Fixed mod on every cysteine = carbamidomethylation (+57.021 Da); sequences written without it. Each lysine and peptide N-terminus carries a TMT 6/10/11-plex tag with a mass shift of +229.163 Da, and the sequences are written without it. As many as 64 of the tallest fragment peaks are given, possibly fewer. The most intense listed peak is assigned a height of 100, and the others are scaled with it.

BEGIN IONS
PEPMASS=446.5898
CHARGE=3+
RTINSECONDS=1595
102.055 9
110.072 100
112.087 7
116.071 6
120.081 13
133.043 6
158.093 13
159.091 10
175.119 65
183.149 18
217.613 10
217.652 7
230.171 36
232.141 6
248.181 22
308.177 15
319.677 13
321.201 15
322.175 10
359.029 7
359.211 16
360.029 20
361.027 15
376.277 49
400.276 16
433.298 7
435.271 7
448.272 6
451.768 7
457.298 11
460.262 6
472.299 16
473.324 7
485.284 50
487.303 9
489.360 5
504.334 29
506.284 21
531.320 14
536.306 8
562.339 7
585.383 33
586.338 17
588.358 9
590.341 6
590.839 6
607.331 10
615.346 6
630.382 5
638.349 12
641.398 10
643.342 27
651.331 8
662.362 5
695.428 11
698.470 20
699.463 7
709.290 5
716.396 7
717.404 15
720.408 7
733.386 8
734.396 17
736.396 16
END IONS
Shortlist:
  EFHPLPVNR, probability 95%
Monoisotopic mass: 1336.7455 Da
Precursor mass error: +1.6 ppm
Backbone bonds with an ion: 5 of 8
Organism: Rattus norvegicus
Observed mass: 1336.748 Da
Residues the ladder does not order: P4-L5, P6-N8
Ion assignments:
y1 175.119
y4 485.284
y6 695.428
b1 359.211
b2 506.284
b3 643.342
b3++ 322.175
y1-NH3 158.093
a3 615.346
immonium E 102.055
immonium H 110.072
immonium R-NH3 112.087
immonium F 120.081
whole tag 230.171

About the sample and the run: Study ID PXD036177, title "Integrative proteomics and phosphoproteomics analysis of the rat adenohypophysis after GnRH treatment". The sample was taken from Rattus norvegicus. Sample details: material: adenohypophysis; multiplexed conditions: negative control and GnRH (gonadorelin) treated. The proteins underwent trypsin digestion. The spectra come from Q Exactive HF, and fragmentation was by HCD.